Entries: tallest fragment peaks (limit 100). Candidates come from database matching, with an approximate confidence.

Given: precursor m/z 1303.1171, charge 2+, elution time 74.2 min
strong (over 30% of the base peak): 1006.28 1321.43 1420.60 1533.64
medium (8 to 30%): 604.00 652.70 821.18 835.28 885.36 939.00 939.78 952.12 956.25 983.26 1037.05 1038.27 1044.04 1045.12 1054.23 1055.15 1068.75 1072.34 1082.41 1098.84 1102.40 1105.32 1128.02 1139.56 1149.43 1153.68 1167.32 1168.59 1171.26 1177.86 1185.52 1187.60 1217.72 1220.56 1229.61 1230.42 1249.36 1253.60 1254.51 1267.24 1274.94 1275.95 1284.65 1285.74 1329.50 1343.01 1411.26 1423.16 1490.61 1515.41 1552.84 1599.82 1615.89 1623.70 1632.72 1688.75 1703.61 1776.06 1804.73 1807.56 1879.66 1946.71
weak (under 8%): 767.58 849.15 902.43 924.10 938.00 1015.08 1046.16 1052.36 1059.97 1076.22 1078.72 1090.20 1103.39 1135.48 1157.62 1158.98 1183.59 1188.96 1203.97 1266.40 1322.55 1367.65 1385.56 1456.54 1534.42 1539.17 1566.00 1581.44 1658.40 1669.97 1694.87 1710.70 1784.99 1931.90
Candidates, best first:
1. AVSEASNNEAVLVTDVGQNQMMAAR - 0.99
Modifications: none
Formula: C105H177N33O40S2
Monoisotopic mass: 2604.2272 Da
Error: -2.9 ppm
Intensity explained: 49%
Bond coverage: 10 of 24
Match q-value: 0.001
Observed mass: 2604.220 Da
Peak identities:
* 1321.43 = y12
* 1533.64 = y14
* 1006.28 = y9
* 1420.60 = y13
* 1220.56 = y11
* 1105.32 = y10
* 1185.52 = b12
* 1632.72 = y15
* 1599.82 = b16
* 1284.65 = b13
* 821.18 = y7
* 1072.34 = b11
* 956.25 = b10-NH3
* 1054.23 = b11-H2O
* 1946.71 = y18
* 1703.61 = y16
* 1285.74 = b13 M+1
* 1167.32 = b12-H2O
* 885.36 = b9-NH3
* 1055.15 = b11-H2O M+1
* 1322.55 = y12 M+1
* 1367.65 = b14-H2O
* 902.43 = b9
* 1385.56 = b14
* 1784.99 = b18
* 1266.40 = b13-H2O

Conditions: Digestion protease: trypsin. MS/MS on Orbitrap Fusion Lumos, fragmentation by CID. Fragments were measured at unit resolution, so match them within 0.5 m/z.